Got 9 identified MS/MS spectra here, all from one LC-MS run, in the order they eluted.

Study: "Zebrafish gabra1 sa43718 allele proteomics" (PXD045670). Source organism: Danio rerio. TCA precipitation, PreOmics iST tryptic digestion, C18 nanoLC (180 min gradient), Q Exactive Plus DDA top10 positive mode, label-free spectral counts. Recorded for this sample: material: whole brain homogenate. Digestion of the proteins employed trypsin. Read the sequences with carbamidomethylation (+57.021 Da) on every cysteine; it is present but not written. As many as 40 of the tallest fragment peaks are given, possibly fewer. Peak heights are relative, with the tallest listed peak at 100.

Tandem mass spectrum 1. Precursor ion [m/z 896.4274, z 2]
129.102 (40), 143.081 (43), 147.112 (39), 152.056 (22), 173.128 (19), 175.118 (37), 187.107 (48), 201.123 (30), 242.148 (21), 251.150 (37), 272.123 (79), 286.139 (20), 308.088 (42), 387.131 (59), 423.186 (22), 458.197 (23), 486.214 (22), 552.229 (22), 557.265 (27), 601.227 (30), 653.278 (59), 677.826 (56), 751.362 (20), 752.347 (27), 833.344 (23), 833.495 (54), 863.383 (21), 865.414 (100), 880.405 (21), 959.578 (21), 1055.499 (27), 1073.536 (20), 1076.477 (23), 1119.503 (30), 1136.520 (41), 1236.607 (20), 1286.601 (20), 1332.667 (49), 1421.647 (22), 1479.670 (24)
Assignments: 147.112 = y1 +K; 423.186 = y3 +M[Oxidation]E; 552.229 = y4 +E; 653.278 = y5 +T; 752.347 = y6 +V; 880.405 = y7 +Q; 1136.520 = y9 +QQ; 1421.647 = y12 +DAV; 143.081 = b2 +AA; 272.123 = b3 +E; 486.214 = b5 +VD; 129.102 = y1-H2O; 863.383 = y7-NH3; 1119.503 = y9-NH3; 286.139 = VDA internal
Top candidate: AAEVDAVQQQVTEM[Oxidation]EK (confidence 99%)

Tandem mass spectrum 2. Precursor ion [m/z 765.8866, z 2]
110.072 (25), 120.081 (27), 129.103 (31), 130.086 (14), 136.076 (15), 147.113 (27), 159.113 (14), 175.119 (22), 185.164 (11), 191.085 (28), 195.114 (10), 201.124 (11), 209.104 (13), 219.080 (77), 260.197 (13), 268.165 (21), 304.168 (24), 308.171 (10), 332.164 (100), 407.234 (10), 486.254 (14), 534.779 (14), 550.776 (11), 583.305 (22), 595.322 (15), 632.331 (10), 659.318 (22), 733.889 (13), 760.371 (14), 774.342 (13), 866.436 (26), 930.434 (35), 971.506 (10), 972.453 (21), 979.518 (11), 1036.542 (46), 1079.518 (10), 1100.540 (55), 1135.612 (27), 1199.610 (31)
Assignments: 147.113 = y1 +K; 260.197 = y2 +L; 407.234 = y3 +M[Oxidation]; 659.318 = y5 +HD; 774.342 = y6 +D; 930.434 = y8 +GV; 1100.540 = y10 +GL; 550.776 = y10++; 1199.610 = y11 +V; 219.080 = b2 +M[Oxidation]A; 332.164 = b3 +L; 129.103 = y1-H2O; 130.086 = y1-NH3; 595.322 = y5-CH4SO; 866.436 = y8-CH4SO; 979.518 = y9-CH4SO; 1036.542 = y10-CH4SO; 1135.612 = y11-CH4SO; 268.165 = b3-CH4SO; 191.085 = a2; 304.168 = a3; 733.889 = p-CH4SO++; 110.072 = imm. H
Top candidate: M[Oxidation]ALVGLGVDHDM[Oxidation]LK (confidence 99%)

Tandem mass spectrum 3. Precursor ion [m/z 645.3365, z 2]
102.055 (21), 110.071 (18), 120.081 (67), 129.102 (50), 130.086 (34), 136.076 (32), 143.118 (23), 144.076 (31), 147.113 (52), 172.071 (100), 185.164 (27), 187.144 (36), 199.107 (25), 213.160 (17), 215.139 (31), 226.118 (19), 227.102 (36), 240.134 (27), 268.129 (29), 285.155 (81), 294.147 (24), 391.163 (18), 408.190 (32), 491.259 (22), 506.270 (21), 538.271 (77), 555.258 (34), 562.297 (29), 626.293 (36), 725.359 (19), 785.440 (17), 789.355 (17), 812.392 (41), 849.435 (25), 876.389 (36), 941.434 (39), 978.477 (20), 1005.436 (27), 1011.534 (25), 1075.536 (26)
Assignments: 147.113 = y1 +K; 849.435 = y7; 978.477 = y8 +E; 1075.536 = y9 +P; 538.271 = y9++; 215.139 = b2 +LT; 129.102 = y1-H2O; 130.086 = y1-NH3; 785.440 = y7-CH4SO; 1011.534 = y9-CH4SO; 506.270 = y9-CH4SO++; 187.144 = a2; 102.055 = imm. E
Top candidate: LTPEVM[Oxidation]EDLVK (confidence 90%)
Probably co-isolated: NGLESYAFNM[Oxidation]K [z=2] - 172.071 = b2; 285.155 = b3; 294.147 = y2; 408.190 = y3; 555.258 = y4; 626.293 = y5; 789.355 = y6; 876.389 = y7; 1005.436 = y8

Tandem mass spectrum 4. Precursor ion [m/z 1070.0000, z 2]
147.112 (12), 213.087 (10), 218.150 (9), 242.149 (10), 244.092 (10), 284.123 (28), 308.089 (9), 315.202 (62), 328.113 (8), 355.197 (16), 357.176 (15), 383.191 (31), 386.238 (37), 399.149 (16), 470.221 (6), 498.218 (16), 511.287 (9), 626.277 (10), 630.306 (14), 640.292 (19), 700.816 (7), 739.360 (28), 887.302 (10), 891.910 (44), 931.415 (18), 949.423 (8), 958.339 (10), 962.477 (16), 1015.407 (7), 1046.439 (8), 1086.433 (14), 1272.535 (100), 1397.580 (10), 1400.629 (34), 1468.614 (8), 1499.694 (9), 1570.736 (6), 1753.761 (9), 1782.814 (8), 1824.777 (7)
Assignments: 147.112 = y1 +K; 218.150 = y2 +A; 315.202 = y3 +P; 386.238 = y4 +A; 630.306 = y6 +ED; 931.415 = y8 +WD; 1046.439 = y9 +D; 1272.535 = y11 +PE; 1400.629 = y12 +K; 700.816 = y12++; 1499.694 = y13 +V; 1570.736 = y14 +A; 1782.814 = y16 +PD; 891.910 = y16++; 949.423 = y17++ +D; 242.149 = b2 +IQ; 357.176 = b3 +D; 640.292 = b6 +PDA; 739.360 = b7 +V; 1753.761 = b15; 1824.777 = b16 +A; 213.087 = DP internal; 244.092 = QD internal; 284.123 = PDA internal; 328.113 = DPD internal; 355.197 = KPE internal; 383.191 = PDAV internal; 399.149 = DPDA internal; 470.221 = KPED internal; 511.287 = PDAVK internal
Top candidate: IQDPDAVKPEDWDEDAPAK (confidence 99%)

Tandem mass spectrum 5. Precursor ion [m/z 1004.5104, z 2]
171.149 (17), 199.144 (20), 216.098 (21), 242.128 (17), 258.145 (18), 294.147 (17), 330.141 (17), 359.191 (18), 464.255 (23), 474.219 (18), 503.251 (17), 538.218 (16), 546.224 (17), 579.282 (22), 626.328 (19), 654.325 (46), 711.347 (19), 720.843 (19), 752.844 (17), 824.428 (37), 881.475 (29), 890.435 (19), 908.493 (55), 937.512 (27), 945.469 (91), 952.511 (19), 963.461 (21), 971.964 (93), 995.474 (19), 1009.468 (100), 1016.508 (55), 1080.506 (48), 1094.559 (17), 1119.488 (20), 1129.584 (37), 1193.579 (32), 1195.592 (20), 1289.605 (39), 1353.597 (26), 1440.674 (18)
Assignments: 294.147 = y2 +M[Oxidation]K; 464.255 = y4 +AV; 579.282 = y5 +D; 1009.468 = y9; 1080.506 = y10 +A; 1193.579 = y11 +L; 199.144 = b2 +VV; 945.469 = y9-CH4SO; 1016.508 = y10-CH4SO; 171.149 = a2; 330.141 = SQN internal; 546.224 = PM[Oxidation]SVD internal
Top candidate: VVSQNSSLLAPM[Oxidation]SVDAVM[Oxidation]K (confidence 90%)

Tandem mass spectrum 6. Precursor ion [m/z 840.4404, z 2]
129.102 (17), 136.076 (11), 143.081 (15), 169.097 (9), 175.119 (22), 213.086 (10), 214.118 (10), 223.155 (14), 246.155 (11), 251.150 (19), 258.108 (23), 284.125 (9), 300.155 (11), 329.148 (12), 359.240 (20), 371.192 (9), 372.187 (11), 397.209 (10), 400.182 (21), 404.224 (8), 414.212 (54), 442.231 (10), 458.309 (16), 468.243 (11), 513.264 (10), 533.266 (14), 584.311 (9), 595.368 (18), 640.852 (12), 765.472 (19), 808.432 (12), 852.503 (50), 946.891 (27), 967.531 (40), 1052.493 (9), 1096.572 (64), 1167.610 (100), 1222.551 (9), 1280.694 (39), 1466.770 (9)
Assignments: 175.119 = y1 +R; 246.155 = y2 +A; 359.240 = y3 +L; 458.309 = y4 +V; 595.368 = y5 +H; 765.472 = y7 +GL; 852.503 = y8 +S; 967.531 = y9 +D; 1096.572 = y10 +E; 1167.610 = y11 +A; 1280.694 = y12 +L; 640.852 = y12++; 1466.770 = y14 +GE; 143.081 = b2 +AA; 214.118 = b3 +A; 400.182 = b5 +GE; 513.264 = b6 +L; 372.187 = a5; 223.155 = LH-CO internal; 251.150 = LH internal; 258.108 = AGE internal; 300.155 = GEL internal; 329.148 = AAGE internal; 371.192 = AGEL internal
Top candidate: AAAGELAEDSGLHVLAR (confidence 99%)

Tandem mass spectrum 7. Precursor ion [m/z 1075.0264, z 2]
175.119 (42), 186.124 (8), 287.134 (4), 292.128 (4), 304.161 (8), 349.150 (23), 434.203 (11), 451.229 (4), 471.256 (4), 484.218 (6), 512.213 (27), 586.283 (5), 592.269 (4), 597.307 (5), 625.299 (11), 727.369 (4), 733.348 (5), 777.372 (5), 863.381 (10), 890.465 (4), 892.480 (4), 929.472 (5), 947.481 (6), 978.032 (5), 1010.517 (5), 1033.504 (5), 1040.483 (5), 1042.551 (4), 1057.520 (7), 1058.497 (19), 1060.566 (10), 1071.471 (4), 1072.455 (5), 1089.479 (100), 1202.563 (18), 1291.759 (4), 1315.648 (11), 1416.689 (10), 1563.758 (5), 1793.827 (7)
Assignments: 175.119 = y1 +R; 304.161 = y2 +E; 863.381 = y8; 1089.479 = y10 +PE; 1202.563 = y11 +I; 1315.648 = y12 +L; 1416.689 = y13 +T; 1563.758 = y14 +F; 1793.827 = y16 +DD; 471.256 = b5; 586.283 = b6 +D; 733.348 = b7 +F; 947.481 = b9 +TL; 1060.566 = b10 +I; 287.134 = y2-NH3; 1071.471 = y10-H2O; 1072.455 = y10-NH3; 929.472 = b9-H2O; 1042.551 = b10-H2O; 186.124 = GK internal
Top candidate: AVGKDDFTLIPEGTNGTEER (confidence 99%)

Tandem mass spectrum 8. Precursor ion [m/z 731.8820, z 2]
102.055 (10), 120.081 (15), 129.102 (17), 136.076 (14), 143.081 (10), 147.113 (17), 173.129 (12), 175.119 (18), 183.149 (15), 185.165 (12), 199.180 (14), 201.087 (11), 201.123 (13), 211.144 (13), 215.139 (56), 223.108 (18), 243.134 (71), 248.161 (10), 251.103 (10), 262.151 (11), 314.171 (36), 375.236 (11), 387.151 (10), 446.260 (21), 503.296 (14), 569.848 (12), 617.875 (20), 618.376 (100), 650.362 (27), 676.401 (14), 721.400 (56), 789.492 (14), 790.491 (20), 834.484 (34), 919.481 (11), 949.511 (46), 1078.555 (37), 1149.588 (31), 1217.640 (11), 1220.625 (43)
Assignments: 175.119 = y1 +R; 262.151 = y2 +S; 375.236 = y3 +L; 503.296 = y4 +Q; 650.362 = y5 +F; 721.400 = y6 +A; 834.484 = y7 +I; 949.511 = y8 +D; 1078.555 = y9 +E; 1149.588 = y10 +A; 1220.625 = y11 +A; 243.134 = b2 +LE; 314.171 = b3 +A; 215.139 = a2; 143.081 = AA internal; 173.129 = LS-CO internal; 201.087 = EA internal; 201.123 = LS internal; 387.151 = AAED internal; 102.055 = imm. E; 120.081 = imm. F
Top candidate: LEAAEDIAFQLSR (confidence 99%)

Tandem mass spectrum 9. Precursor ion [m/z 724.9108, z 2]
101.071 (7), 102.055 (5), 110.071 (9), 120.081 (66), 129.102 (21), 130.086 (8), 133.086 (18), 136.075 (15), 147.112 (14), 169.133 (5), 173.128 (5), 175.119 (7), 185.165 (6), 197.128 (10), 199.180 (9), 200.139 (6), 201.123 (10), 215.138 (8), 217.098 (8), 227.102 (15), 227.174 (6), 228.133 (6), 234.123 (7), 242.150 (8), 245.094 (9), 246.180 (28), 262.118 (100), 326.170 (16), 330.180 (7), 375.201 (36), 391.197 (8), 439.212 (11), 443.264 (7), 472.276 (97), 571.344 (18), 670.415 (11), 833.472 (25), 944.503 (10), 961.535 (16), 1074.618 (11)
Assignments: 147.112 = y1 +K; 246.180 = y2 +V; 472.276 = y4 +PE; 571.344 = y5 +V; 670.415 = y6 +V; 833.472 = y7 +Y; 961.535 = y8 +Q; 262.118 = b2 +FN; 375.201 = b3 +L; 129.102 = y1-H2O; 130.086 = y1-NH3; 944.503 = y8-NH3; 245.094 = b2-NH3; 234.123 = a2; 169.133 = VP-CO internal; 197.128 = VP internal; 199.180 = LL-CO internal; 200.139 = NL-CO internal; 227.102 = PE internal; 227.174 = LL internal; 228.133 = NL internal; 242.150 = LQ internal; 326.170 = VPE internal; 391.197 = QYV internal; 101.071 = imm. Q; 102.055 = imm. E; 120.081 = imm. F; 136.075 = imm. Y
Top candidate: FNLLQYVVPEVK (confidence 99%)